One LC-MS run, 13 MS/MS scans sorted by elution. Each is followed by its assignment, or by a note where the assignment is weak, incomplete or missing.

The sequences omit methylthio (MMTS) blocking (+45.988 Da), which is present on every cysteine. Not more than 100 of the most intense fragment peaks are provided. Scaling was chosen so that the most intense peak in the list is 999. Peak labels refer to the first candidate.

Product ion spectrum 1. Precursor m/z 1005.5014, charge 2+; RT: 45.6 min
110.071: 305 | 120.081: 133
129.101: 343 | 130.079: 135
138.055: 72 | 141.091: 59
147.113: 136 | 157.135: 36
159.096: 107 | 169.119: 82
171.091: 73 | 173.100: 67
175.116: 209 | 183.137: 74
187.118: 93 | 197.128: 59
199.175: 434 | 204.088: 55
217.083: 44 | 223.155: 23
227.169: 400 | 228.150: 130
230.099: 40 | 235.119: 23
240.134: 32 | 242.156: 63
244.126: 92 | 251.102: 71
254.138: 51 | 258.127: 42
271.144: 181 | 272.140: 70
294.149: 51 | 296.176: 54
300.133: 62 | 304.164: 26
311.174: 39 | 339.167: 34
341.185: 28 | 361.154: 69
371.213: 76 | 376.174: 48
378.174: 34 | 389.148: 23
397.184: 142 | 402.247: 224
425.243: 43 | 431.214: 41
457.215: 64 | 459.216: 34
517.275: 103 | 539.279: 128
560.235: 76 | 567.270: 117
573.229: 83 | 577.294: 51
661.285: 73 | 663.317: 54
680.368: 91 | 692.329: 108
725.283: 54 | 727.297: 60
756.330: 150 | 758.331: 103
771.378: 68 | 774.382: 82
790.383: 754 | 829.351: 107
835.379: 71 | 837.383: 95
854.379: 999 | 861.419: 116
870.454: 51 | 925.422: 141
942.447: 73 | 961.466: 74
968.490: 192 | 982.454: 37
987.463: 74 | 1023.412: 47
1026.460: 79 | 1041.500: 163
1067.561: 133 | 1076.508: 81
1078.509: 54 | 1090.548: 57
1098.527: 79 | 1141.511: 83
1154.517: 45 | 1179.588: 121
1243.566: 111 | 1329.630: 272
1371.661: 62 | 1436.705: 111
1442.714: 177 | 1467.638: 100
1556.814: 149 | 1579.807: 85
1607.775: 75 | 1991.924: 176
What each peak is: 110.071 Imm-H, 175.116 y1, 376.174 int. LCI, 402.247 y4, 517.275 y5, 539.279 a5, 567.270 b5, 663.317 b6-NH3, 680.368 b6, 790.383 y15 2+, 829.351 b7, 925.422 b8-NH3, 942.447 b8, 968.490 y10, 1041.500 b9, 1067.561 y11, 1098.527 b10, 1329.630 y13, 1442.714 y14, 1579.807 y15, 1607.775 b15
Putative peptide: INMAHLCIVGSHAVN(+0.98)GVAR selected as M+1
Certainty: 30%
Runners-up: anything else (70%)

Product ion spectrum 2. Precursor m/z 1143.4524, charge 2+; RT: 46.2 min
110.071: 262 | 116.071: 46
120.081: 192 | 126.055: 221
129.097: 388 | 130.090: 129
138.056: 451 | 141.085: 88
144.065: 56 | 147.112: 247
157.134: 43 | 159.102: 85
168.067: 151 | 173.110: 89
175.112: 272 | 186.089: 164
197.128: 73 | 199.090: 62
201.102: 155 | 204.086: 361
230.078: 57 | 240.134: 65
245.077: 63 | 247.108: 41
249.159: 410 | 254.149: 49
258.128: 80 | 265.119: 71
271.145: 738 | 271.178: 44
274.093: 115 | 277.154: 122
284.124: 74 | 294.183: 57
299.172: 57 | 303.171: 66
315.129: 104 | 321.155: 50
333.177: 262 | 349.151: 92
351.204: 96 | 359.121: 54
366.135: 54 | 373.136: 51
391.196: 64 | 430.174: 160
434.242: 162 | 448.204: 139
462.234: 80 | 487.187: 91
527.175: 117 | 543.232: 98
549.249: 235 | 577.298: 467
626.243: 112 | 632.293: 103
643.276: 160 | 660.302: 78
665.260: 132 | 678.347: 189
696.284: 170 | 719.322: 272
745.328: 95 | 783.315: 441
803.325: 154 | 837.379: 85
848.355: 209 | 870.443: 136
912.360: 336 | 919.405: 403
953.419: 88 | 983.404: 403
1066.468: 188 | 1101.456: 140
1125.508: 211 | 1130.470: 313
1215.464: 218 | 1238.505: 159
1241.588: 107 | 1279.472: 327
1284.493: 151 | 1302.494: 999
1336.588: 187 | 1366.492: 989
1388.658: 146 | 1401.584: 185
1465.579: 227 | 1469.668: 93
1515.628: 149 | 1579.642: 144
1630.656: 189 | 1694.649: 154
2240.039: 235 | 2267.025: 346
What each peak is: 120.081 Imm-F, 147.112 y1, 249.159 a2, 277.154 b2, 299.172 int. LGGA, 315.129 int. GGAE, 333.177 y3, 359.121 int. EDN, 373.136 int. GAED, 391.196 b4, 434.242 a5, 448.204 y4, 462.234 b5, 549.249 y5, 696.284 y6, 719.322 y7-CH4SO, 783.315 y7, 803.325 b8-NH3, 912.360 y8, 919.405 b9, 983.404 y9, 1066.468 y10-CH4SO, 1130.470 y10, 1215.464 y11-CH4SO, 1279.472 y11, 1284.493 b12-H2O, 1302.494 b12, 1366.492 y12, 1465.579 y13, 1694.649 y15
Putative peptide: YLGGAEDNVSCFAESM(+15.99)TDGEK selected as M+1
Certainty: 98%
Mods: oxidation on M16 | Calculated monoisotopic mass: 2283.8970 Da | Source protein: Fascin (EOD39_12143, A0A444UM68)

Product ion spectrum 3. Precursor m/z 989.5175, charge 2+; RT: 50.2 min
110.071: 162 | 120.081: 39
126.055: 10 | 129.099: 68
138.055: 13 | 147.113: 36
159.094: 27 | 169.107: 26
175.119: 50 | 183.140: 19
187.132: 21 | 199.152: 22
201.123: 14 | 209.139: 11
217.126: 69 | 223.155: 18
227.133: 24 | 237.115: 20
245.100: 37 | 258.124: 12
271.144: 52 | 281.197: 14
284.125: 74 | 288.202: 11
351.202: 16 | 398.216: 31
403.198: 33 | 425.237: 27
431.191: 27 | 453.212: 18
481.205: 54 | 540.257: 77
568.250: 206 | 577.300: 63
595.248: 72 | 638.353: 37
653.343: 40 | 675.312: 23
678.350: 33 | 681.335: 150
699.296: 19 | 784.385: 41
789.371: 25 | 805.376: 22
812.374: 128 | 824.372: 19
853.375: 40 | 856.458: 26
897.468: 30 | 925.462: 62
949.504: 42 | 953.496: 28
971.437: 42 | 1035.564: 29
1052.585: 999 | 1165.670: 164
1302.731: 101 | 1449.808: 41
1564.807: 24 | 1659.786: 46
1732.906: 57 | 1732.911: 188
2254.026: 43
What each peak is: 110.071 Imm-H, 120.081 Imm-F, 175.119 y1, 284.125 int. PAD, 288.202 y2, 398.216 int. FHI, 431.191 int. PADF, 568.250 int. PADFH, 675.312 b6, 681.335 int. PADFHI, 784.385 a7, 812.374 b7, 856.458 y7, 897.468 a8, 925.462 b8, 1035.564 y9-NH3, 1052.585 y9, 1165.670 y10, 1302.731 y11, 1449.808 y12, 1564.807 y13, 1732.911 y15
Putative peptide: MIPADFHIPVQTQNPIR selected as M+1
Certainty: 99%
Mods: none | Calculated monoisotopic mass: 1976.0302 Da

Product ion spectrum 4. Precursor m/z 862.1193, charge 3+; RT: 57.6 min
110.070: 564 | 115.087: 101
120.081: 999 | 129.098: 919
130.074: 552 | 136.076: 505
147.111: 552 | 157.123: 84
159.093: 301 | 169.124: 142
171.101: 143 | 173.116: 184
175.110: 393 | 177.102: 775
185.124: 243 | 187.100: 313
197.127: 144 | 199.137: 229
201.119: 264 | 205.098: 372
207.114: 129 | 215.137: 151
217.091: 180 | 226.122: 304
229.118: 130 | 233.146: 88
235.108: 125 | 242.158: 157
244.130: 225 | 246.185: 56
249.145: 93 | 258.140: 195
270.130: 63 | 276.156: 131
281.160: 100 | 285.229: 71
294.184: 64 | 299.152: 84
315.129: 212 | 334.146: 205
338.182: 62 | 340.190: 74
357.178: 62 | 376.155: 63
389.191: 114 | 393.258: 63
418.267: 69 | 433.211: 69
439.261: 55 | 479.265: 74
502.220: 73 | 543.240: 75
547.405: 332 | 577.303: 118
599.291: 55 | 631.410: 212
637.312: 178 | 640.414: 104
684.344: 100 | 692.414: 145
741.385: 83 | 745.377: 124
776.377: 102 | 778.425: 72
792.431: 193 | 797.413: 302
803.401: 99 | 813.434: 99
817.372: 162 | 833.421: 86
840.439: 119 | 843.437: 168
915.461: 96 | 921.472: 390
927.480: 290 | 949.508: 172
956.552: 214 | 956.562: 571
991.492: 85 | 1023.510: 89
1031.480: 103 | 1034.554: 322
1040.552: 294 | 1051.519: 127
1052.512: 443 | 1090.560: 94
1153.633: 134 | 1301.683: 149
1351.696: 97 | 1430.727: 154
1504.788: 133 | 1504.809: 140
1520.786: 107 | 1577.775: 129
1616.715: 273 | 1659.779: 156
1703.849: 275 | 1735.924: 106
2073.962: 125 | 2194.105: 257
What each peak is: 110.070 Imm-H, 120.081 Imm-F, 207.114 a2, 235.108 b2, 813.434 b8, 921.472 y16 2+, 927.480 b9, 956.552 y8, 1023.510 b10-NH3, 1040.552 b10, 1153.633 b11, 1301.683 y11, 1351.696 b13-H2O, 1430.727 y12
Putative peptide: SFVASHIANILESEEPSVQELKR selected as M+1
Certainty: 65%
Runners-up: anything else (35%)

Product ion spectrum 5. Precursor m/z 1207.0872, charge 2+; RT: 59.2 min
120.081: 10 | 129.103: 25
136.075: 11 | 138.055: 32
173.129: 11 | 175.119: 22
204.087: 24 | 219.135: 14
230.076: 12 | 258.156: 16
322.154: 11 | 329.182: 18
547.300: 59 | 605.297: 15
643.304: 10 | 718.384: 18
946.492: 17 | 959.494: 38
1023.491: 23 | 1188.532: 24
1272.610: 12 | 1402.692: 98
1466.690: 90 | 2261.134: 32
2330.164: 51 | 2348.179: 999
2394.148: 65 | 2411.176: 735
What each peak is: 120.081 Imm-F, 173.129 a2, 175.119 y1, 258.156 y2-CH4SO, 322.154 y2, 329.182 b3, 605.297 b5, 718.384 b6, 946.492 b8, 959.494 y8-CH4SO, 1023.491 y8, 1402.692 y12-CH4SO, 1466.690 y12, 2261.134 y19-CH4SO
Putative peptide: SIQFELIDISQDSSLREEM(+15.99)R selected as M+1
Certainty: 90%
Mods: oxidation on M19 | Calculated monoisotopic mass: 2411.1639 Da | Source protein: SH3 domain-binding glutamic acid-rich-like protein 3 (SH3BGRL3, A0AAD8CL57)

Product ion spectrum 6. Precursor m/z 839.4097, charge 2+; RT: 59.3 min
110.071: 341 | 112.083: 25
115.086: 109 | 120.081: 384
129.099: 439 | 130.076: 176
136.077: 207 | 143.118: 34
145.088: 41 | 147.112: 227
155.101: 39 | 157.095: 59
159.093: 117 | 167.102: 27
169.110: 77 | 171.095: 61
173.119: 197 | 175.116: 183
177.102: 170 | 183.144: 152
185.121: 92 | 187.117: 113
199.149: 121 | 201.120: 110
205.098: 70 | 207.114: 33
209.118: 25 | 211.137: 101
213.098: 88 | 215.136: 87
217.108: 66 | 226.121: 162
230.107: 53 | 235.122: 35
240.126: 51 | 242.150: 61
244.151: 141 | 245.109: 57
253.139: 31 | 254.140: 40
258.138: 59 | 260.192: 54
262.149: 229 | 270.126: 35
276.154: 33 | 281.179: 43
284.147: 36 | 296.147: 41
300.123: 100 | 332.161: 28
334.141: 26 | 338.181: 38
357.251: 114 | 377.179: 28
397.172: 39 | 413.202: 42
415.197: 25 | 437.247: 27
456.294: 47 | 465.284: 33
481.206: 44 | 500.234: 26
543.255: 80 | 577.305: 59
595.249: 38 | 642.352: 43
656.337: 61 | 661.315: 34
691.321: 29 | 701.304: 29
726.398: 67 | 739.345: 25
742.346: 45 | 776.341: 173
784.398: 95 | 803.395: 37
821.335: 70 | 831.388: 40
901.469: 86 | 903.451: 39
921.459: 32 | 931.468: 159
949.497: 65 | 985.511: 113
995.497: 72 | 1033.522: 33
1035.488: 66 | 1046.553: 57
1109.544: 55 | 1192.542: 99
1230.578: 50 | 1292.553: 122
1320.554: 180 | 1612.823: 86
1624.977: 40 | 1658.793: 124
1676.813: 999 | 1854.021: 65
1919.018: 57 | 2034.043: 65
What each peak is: 147.112 y1, 260.192 y2, 357.251 y3, 415.197 b3, 691.321 y6, 776.341 b6, 901.469 y8, 1292.553 a11, 1320.554 b11
Putative peptide: REECIVPICGQPLK selected as M+1
Certainty: 45%
Runners-up: anything else (55%)

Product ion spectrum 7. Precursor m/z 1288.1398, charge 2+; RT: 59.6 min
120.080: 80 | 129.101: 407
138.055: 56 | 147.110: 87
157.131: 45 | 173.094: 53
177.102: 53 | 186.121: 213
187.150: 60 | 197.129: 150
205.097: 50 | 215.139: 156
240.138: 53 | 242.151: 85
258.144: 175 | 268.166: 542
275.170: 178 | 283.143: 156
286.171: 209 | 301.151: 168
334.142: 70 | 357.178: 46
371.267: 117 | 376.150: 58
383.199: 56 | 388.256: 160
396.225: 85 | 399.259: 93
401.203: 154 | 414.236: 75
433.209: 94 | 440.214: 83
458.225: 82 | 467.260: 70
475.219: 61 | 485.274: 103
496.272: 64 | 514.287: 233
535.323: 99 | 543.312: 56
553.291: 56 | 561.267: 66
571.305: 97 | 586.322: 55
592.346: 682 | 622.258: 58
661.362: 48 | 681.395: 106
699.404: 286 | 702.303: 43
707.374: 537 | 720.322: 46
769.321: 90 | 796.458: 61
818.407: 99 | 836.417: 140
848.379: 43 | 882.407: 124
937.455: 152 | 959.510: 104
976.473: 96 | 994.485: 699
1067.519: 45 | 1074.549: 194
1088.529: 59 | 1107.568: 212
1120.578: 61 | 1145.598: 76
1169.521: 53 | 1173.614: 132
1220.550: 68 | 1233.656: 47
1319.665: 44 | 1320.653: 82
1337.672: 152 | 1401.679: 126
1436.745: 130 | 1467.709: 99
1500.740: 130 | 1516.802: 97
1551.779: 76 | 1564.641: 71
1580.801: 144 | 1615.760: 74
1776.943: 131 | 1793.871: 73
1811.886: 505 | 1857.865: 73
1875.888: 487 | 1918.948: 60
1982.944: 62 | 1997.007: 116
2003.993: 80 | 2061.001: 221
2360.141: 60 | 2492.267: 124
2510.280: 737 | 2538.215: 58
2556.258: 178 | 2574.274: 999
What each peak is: 120.080 Imm-F, 129.101 y1-H2O, 173.094 int. TA, 177.102 int. GF-CO, 197.129 b2-H2O, 205.097 int. GF, 215.139 b2, 242.151 int. LQ, 258.144 y2-NH3, 268.166 b3-H2O, 275.170 y2, 301.151 int. DGK, 357.178 int. ALDG, 371.267 a4, 376.150 int. PYD, 388.256 y3, 399.259 b4, 401.203 int. TALD, 414.236 int. LDGK, 433.209 int. N(+0.98)GFL, 475.219 int. PYDV, 496.272 b5-H2O, 514.287 b5, 535.323 y4, 543.312 a6, 553.291 b6-H2O, 571.305 b6, 592.346 y5, 622.258 int. PYDVM(+15.99), 681.395 b7-H2O, 699.404 b7, 707.374 y6, 769.321 int. PYDVM(+15.99)F, 796.458 b8, 818.407 y7-H2O, 836.417 y7, 937.455 y8, 959.510 b9, 976.473 y9-H2O, 994.485 y9, 1074.549 b10, 1088.529 y19 2+, 1107.568 y10, 1173.614 b11, 1320.653 b12, 1337.672 y12-CH4SO, 1401.679 y12, 1436.745 y13-CH4SO, 1467.709 b13, 1500.740 y13, 1516.802 b14-CH4SO, 1551.779 y14-CH4SO, 1580.801 b14, 1615.760 y14, 1811.886 y16-CH4SO, 1857.865 y16-H2O, 1875.888 y16, 1918.948 b18-CH4SO, 1982.944 b18, 1997.007 y18-CH4SO, 2003.993 y17, 2061.001 y18, 2360.141 y21, 2574.274 prec
Putative peptide: ITALDGKPYDVM(+15.99)FIGTEN(+0.98)GFLQK selected as M+1
Certainty: 90%
Mods: oxidation on M12 and deamidation on N18 | Calculated monoisotopic mass: 2573.2723 Da

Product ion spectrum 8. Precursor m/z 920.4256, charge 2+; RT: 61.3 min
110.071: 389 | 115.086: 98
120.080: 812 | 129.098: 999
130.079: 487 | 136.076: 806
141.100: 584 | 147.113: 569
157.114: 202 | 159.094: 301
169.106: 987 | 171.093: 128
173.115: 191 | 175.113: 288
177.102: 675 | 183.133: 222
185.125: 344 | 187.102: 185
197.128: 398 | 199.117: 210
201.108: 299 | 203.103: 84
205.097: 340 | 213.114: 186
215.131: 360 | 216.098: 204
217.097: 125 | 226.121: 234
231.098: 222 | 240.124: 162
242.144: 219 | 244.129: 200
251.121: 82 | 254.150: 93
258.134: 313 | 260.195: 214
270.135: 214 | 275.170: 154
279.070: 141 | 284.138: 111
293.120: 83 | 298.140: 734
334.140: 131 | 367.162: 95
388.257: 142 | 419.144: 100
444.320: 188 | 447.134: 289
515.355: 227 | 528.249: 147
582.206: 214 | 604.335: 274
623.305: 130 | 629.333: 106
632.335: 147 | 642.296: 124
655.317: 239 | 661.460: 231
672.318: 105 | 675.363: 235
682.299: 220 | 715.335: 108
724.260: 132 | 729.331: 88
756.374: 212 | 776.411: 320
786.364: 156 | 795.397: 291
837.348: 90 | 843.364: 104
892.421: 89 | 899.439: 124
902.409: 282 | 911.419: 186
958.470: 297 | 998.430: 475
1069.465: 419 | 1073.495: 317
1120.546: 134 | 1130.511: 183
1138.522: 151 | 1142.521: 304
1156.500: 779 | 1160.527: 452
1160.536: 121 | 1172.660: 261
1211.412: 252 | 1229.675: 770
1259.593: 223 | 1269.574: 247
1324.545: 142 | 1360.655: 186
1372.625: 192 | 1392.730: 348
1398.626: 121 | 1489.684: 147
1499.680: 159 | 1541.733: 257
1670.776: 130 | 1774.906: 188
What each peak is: 120.080 Imm-F, 136.076 Imm-Y, 177.102 a2, 205.097 b2, 528.249 b9-H2O 2+, 632.335 b6, 672.318 b12-NH3 2+, 795.397 b7, 911.419 prec-H2O 2+, 958.470 b8, 1073.495 b9, 1142.521 b10-H2O, 1160.527 b10, 1259.593 b11, 1360.655 b12
Putative peptide: GFLGKEYYDSVTGLAAC
Certainty: 75%
Runners-up: anything else (25%)

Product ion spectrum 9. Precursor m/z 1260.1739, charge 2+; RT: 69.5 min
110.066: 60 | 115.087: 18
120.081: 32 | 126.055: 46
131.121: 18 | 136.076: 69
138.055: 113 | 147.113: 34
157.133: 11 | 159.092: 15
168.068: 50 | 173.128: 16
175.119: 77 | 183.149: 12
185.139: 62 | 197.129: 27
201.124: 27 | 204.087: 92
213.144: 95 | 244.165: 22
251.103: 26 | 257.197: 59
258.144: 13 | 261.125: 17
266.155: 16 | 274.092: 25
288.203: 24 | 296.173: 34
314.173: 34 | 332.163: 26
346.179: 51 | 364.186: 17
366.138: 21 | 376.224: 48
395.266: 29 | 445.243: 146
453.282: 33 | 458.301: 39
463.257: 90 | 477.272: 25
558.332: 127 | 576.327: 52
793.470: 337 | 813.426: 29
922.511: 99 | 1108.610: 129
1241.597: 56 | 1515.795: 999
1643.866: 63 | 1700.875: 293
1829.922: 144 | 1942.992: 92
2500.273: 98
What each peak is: 120.081 Imm-F, 136.076 Imm-Y, 173.128 int. SI-CO, 175.119 y1, 201.124 int. SI, 251.103 int. YS, 261.125 int. PY, 288.203 y2, 346.179 int. YSI-H2O, 364.186 int. YSI, 376.224 b3, 445.243 b4-H2O, 463.257 b4, 477.272 int. YSIL, 558.332 b5-H2O, 793.470 y7, 813.426 y14-H2O 2+, 922.511 y8, 1108.610 y10, 1515.795 y13, 1643.866 y14, 1700.875 y15, 1829.922 y16, 1942.992 y17
Putative peptide: LVYSILEGQPYFSVEPHTGIIR selected as M+1
Certainty: 99%
Mods: none | Calculated monoisotopic mass: 2517.3268 Da

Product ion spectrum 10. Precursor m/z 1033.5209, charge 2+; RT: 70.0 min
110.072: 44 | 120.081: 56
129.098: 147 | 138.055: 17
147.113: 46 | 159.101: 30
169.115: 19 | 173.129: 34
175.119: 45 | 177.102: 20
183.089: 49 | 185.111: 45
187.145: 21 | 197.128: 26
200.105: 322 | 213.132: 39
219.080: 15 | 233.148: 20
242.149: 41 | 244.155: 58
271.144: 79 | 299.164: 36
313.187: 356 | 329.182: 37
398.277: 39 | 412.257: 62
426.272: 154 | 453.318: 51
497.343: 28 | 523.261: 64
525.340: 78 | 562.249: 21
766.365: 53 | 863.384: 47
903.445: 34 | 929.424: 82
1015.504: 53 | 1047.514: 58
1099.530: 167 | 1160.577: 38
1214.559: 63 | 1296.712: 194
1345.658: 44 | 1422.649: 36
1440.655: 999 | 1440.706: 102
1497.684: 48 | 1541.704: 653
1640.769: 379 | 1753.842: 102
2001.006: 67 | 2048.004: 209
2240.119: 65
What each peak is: 120.081 Imm-F, 175.119 y1, 200.105 b2, 242.149 int. QI, 313.187 b3, 398.277 a4, 426.272 b4, 497.343 a5, 523.261 y4, 525.340 b5, 766.365 y6, 929.424 y7, 1099.530 y9, 1214.559 y10, 1422.649 y12-H2O, 1440.655 y12, 1541.704 y13, 1640.769 y14, 1753.842 y15
Putative peptide: AQIIVTPEDGIYGWSFNR
Certainty: 99%
Mods: none | Calculated monoisotopic mass: 2065.0269 Da | Mass error: +0.2 ppm | Source protein: Pantetheinase (EOD39_10749, A0A662YUQ4) | Specificity: one end was not made by the enzyme

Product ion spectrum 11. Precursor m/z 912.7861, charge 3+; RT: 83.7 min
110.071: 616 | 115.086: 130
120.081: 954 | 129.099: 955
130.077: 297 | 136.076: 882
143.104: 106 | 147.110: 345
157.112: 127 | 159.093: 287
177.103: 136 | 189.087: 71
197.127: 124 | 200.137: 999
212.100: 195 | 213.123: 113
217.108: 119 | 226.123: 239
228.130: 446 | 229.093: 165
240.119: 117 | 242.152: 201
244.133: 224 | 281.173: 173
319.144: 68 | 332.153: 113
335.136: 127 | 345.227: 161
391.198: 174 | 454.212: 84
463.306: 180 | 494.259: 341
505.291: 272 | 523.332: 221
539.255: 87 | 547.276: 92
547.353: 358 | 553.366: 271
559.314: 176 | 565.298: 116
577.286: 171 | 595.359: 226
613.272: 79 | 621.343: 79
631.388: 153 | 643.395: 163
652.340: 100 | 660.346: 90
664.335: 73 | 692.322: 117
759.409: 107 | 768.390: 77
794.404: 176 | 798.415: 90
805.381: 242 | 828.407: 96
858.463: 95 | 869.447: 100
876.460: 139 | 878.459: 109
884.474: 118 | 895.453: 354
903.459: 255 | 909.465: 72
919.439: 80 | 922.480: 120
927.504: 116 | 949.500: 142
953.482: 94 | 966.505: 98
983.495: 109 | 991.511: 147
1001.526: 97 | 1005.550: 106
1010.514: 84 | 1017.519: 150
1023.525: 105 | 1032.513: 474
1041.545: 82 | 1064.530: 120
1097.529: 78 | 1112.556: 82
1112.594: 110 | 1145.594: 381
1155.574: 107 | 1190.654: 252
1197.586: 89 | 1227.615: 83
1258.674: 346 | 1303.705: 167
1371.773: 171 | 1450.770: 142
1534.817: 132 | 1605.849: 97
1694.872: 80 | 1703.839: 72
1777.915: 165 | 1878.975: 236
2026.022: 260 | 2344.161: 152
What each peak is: 110.071 Imm-H, 120.081 Imm-F, 136.076 Imm-Y, 147.110 y1, 200.137 a2, 335.136 int. YGN, 391.198 b3, 494.259 y4, 565.298 y5, 759.409 y13-NH3 2+, 794.404 y7, 895.453 y8, 1032.513 y9, 1112.556 b20-NH3 2+, 1145.594 y10, 1258.674 y11, 1371.773 y12, 1534.817 y13, 1605.849 y14, 1703.839 y15-NH3, 1777.915 y16, 1878.975 y17, 2026.022 y18, 2344.161 y21
Putative peptide: NLYGNFFTGDAYILLHTTQAPSYK selected as M+2
Certainty: 60%
Runners-up: NLYGN(+0.98)FFTGDAYILLHTTQAPSYK selected as M+1 (40%)
Deamidation and a 13C precursor both add about 1 Da.

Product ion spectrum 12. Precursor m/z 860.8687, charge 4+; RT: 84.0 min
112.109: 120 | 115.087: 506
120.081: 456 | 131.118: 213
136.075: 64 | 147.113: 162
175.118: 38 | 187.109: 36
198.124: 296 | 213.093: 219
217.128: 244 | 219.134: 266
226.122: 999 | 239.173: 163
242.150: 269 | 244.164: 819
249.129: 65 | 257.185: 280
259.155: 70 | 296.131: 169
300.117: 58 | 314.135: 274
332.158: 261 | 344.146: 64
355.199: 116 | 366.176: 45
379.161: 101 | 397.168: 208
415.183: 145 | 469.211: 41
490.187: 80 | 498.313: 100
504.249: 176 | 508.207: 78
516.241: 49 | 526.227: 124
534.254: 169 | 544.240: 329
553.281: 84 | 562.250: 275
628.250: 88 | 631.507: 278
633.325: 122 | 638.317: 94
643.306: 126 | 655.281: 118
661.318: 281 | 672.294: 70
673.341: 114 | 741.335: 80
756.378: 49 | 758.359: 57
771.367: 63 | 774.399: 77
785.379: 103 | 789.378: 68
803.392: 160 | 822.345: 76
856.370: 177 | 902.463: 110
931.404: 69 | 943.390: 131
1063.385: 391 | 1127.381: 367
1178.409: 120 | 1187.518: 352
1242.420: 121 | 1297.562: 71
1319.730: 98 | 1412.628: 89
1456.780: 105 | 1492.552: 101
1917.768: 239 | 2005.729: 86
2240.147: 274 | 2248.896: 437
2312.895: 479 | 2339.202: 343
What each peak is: 120.081 Imm-F, 147.113 y1, 187.109 y3 2+, 242.150 b2, 244.164 y2, 300.117 int. SPD, 314.135 int. PDT, 332.158 int. PFS, 355.199 y3-H2O, 366.176 int. HLD, 415.183 int. PDTT, 504.249 y4, 544.240 int. PFSPD, 562.250 int. PDTTF, 628.250 int. PDMFH, 638.317 b6-H2O, 661.318 int. PDTTFV, 741.335 int. PDMFHL, 785.379 b7-H2O, 803.392 b7, 856.370 prec-H2O 4+, 902.463 b8, 1063.385 y9-CH4SO, 1127.381 y9, 1178.409 y10-CH4SO, 1242.420 y10, 1492.552 y12
Putative peptide: IQPDTTFVPQPFSPDMFHLDPDM(+15.99)CDMEPK
Certainty: 85%
Runners-up: anything else (15%)
Mods: oxidation on M23 | Calculated monoisotopic mass: 3439.4579 Da | Mass error: -3.6 ppm | Source protein: Serum albumin 2 (EOD39_11471, A0A662YVA5)

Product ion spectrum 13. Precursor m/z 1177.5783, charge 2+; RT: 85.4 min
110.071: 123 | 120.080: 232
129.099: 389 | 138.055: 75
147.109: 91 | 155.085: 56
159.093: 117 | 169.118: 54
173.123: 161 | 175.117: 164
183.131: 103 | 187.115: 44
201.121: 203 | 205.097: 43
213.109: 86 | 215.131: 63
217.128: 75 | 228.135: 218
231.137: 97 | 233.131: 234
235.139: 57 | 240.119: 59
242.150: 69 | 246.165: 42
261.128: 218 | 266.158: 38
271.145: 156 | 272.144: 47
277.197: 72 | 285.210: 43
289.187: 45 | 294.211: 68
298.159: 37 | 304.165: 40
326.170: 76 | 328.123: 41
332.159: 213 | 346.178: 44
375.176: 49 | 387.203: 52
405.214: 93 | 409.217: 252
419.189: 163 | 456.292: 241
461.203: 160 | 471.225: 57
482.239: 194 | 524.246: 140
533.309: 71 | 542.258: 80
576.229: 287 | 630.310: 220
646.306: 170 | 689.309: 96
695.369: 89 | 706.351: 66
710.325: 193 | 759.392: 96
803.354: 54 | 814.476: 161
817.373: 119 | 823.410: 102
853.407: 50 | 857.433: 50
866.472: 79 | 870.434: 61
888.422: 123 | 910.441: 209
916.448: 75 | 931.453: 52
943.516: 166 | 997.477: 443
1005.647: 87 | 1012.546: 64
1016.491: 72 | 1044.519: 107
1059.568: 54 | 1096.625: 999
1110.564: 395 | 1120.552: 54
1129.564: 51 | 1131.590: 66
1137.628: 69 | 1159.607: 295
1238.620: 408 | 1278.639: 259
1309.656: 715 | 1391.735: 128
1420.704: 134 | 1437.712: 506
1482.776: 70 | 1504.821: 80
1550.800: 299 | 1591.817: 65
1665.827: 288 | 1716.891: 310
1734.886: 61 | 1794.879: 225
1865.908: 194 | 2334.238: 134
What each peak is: 120.080 Imm-F, 159.093 Imm-W, 175.117 y1, 228.135 b2, 332.159 int. PYA, 387.203 int. SLW, 409.217 y3, 461.203 int. PYAE, 471.225 b4-NH3, 524.246 y4, 542.258 b5-NH3, 576.229 int. PYAED, 710.325 y5, 803.354 b7, 823.410 y6, 910.441 y7, 916.448 b8, 997.477 y8, 1044.519 b9, 1110.564 y9, 1120.552 y19 2+, 1238.620 y10, 1309.656 y11, 1420.704 y12-NH3, 1437.712 y12, 1550.800 y13, 1665.827 y14, 1794.879 y15, 1865.908 y16
Putative peptide: LNPYAEDLQAQLSSLWDSFR selected as M+1
Certainty: 99%
Mods: none | Calculated monoisotopic mass: 2352.1386 Da | Source protein: Apolipoprotein A-IV (apoeb, A0AAD8CTK5)

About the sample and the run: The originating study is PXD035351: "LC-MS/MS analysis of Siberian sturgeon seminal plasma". Biological source: Acipenser baerii. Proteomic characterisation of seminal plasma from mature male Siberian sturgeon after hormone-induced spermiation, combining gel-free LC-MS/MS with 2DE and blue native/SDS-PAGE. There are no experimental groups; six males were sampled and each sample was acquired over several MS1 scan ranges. Sample conditions: material: seminal plasma; treatment: LH-RH injection. The proteins underwent trypsin digestion. The instrument in this experiment was Orbitrap Exploris 480.